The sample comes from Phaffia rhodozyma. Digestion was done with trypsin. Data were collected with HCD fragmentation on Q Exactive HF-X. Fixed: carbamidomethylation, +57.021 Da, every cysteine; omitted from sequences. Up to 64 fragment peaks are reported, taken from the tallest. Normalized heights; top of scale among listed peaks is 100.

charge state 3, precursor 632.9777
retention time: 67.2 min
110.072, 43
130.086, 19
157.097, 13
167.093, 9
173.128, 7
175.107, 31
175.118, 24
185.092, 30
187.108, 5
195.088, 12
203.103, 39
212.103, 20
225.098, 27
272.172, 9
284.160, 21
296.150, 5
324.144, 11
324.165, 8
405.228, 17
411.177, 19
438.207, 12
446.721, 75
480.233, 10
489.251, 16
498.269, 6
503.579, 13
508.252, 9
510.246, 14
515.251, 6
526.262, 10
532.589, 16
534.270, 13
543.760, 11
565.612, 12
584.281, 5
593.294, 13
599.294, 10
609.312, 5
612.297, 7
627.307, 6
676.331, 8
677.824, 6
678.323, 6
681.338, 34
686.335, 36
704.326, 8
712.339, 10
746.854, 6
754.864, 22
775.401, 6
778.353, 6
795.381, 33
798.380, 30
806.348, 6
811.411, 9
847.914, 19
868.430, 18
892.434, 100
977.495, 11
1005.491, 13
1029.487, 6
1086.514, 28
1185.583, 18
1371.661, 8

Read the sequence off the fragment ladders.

The precursor's neutral mass is 1895.911 Da, given m/z 632.9777 and charge 3+.

The y ions, taken from the C-terminus, build up from water plus a proton (19.018):
y1 175.118: +156.100 = R
y3 405.228: +230.110 = possibly E + T, or M + V
y4 534.270: +129.042 = E
y5 681.338: +147.068 = F
y6 795.381: +114.043 = N
y7 892.434: +97.053 = P
y8 1029.487: +137.053 = H
y9 1086.514: +57.027 = G
y10 1185.583: +99.069 = V
y11 1371.661: +186.078 = W
Step from the final y ion to the whole peptide (MH+): 525.26 = an unresolved gap

b ions: N-terminus first, starting mass one proton (1.007):
b2 203.103: +202.096 = possibly A + M, or T + T
b? 526.262: +323.159 = an unresolved gap
b? 712.339: +186.077 = W
b? 811.411: +99.072 = V
b? 868.430: +57.019 = G
b? 1005.491: +137.061 = H

Result: [gap 202.096][gap 323.159]WVGHPNFE[gap 230.110]R, incomplete where a mass is shown.

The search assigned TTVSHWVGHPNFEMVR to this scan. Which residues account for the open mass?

202.096: TT, 202.095 by calculation
323.159: VSH, 323.159 by calculation
230.110: MV, 230.109 by calculation
Calculated mass 1895.910 Da; observed 1895.911 Da.

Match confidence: secure
Marked peaks:
110.072  immonium H
157.097  int(VG)
167.093  int(GH-CO)
175.107  a2
175.118  y1
185.092  b2-H2O
187.108  int(VS)
195.088  int(GH)
203.103  b2
212.103  int(PN)
225.098  int(SH)
284.160  b3-H2O
296.150  int(HW-CO)
324.144  int(HW)
324.165  int(VSH)
405.228  y3
411.177  int(SHW)
438.207  y7-NH3++
446.721  y7++
480.233  int(HWVG)
498.269  a5
508.252  b5-H2O
510.246  int(VSHW)
515.251  y8++
526.262  b5
532.589  y13+++
534.270  y4
543.760  y9++
565.612  y14+++
593.294  y10++
599.294  y15+++
627.307  precursor-NH3+++
677.824  y11-NH3++
678.323  y11-NH3++ isotope
681.338  y5
686.335  y11++
712.339  b6
746.854  b13++
754.864  y12++
778.353  y6-NH3
795.381  y6
798.380  y13++
811.411  b7
847.914  y14++
868.430  b8
892.434  y7
977.495  a9
1005.491  b9
1029.487  y8
1086.514  y9
1185.583  y10
1371.661  y11